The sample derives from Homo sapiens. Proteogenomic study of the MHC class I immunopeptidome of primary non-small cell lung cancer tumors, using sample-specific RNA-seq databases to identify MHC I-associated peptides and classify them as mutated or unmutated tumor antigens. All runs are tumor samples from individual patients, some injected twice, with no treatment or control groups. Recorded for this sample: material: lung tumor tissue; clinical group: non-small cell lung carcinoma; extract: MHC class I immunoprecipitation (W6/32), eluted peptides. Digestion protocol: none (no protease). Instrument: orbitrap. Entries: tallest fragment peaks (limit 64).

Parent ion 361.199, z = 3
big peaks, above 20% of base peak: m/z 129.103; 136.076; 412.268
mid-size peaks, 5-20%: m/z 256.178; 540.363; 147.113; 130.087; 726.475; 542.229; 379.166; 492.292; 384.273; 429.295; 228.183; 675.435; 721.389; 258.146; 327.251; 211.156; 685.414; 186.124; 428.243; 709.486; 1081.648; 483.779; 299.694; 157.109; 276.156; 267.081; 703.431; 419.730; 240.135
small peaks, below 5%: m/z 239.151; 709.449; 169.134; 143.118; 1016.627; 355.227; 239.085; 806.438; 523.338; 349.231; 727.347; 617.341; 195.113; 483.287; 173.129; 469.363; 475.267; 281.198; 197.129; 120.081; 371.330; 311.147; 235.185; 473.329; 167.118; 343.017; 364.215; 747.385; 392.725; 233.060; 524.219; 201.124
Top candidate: RVVGKYCEK [99%]
Modifications: none
Formula: C47H80N14O13S
Matched intensity: 67%
Backbone bonds with an ion: 7 of 8
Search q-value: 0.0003
Protein match: Clathrin heavy chain 1 (CLTC, Q00610)
Position in protein: 903-911
Organism: Homo sapiens
Measured neutral mass: 1080.575 Da
Fragment ions: 120.081: b2-NH3++; 129.103: y1-H2O; 130.087: y1-NH3; 136.076: immonium Y; 147.113: y1; 186.124: int. GK; 228.183: a2; 233.060: int. CE; 239.085: int. YC-CO; 239.151: b2-NH3; 256.178: b2; 258.146: y2-H2O; 267.081: int. YC; 276.156: y2; 327.251: a3; 379.166: y3; 384.273: a4; 412.268: b4; 523.338: b5-NH3; 524.219: y4-H2O; 540.363: b5; 542.229: y4; 675.435: a6; 685.414: b6-H2O; 703.431: b6; 727.347: y6; 806.438: b7